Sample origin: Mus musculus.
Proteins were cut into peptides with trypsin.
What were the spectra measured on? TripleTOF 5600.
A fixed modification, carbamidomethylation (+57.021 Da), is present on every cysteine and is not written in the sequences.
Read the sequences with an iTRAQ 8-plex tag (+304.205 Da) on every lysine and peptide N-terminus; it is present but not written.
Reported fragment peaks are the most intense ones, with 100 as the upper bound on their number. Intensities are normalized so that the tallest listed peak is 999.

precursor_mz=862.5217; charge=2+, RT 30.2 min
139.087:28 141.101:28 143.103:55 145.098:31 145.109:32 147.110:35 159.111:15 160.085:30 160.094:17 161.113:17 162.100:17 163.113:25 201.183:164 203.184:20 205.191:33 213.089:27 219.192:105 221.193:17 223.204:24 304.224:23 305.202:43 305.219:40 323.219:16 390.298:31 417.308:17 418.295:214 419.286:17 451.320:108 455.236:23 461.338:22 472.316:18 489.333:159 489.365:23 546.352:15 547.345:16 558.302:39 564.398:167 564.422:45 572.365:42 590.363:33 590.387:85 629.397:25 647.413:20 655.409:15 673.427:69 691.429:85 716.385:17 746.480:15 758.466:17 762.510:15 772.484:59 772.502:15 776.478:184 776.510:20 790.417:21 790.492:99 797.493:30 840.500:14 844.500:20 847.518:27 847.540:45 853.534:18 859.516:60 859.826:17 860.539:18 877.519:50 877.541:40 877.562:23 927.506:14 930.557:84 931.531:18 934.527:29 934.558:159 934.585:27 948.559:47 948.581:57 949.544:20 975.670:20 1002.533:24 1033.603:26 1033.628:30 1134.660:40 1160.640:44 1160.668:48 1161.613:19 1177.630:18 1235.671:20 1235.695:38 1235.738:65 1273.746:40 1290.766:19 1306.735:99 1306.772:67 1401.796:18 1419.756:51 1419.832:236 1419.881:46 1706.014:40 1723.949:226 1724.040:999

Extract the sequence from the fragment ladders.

The precursor appears at m/z 862.5217 with charge 2+; its neutral mass is 1723.029 Da.

Here is the y series, read from the C-terminus and starting from water plus a proton (19.018):
y1 451.320: +432.302 = K(+304.21)
y2 564.398: +113.078 = L/I
y4 776.478: +212.080 = a gap that could be D + P
y5 847.518: +71.040 = A
y6 934.558: +87.040 = S
y7 1033.628: +99.070 = V
y8 1134.660: +101.032 = T
y9 1235.695: +101.035 = T
y10 1306.735: +71.040 = A
Whole peptide (MH+) minus the last y ion: 417.30 = L/I with the terminal +304.21

The b-ion series, read from the N-terminus, with a start of 1.007 (one proton):
b1 418.295: +417.288 = L/I with the terminal +304.21
b2 489.333: +71.038 = A
b3 590.387: +101.054 = T
b4 691.429: +101.042 = T
b5 790.492: +99.063 = V
b6 877.519: +87.027 = S
b7 948.559: +71.040 = A
b9 1160.640: +212.081 = a gap that could be D + P
The gap from the last b ion to the whole peptide (MH+, less water) is 545.39, which corresponds to a gap that could be K(+304.21) + L/I

Putting the steps together: LATTVSA[212.081 Da]LK. This is not a full sequence. Each L may be isoleucine.

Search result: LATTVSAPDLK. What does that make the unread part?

PD weighs 212.080, for the gap of 212.081.
Its calculated mass is 1723.034 Da, and the precursor gives 1723.029.

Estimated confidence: 0.99
Identified fragments: 451.320 y1; 564.398 y2; 776.478 y4; 847.518 y5; 934.558 y6; 1033.628 y7; 1134.660 y8; 1235.695 y9; 1306.735 y10; 418.295 b1; 489.333 b2; 590.387 b3; 691.429 b4; 790.492 b5; 877.519 b6; 948.559 b7; 1160.640 b9; 1273.746 b10; 758.466 y4-H2O; 572.365 b3-H2O; 673.427 b4-H2O; 772.484 b5-H2O; 859.516 b6-H2O; 930.557 b7-H2O; 390.298 a1; 461.338 a2; 853.534 p-H2O++; 1724.040 p